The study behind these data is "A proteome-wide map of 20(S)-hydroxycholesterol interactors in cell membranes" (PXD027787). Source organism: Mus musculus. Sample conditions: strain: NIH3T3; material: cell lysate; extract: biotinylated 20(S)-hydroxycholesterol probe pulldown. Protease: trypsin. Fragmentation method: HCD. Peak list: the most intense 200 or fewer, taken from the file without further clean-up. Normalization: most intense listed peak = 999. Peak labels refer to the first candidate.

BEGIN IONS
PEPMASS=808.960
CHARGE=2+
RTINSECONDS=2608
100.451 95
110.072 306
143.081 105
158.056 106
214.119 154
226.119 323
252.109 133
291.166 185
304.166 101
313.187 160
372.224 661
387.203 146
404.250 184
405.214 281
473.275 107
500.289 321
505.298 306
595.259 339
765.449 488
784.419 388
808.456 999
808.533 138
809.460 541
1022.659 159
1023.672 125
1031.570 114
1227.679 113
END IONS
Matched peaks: -
Candidate peptides: unknown
Observed mass: 1615.905 Da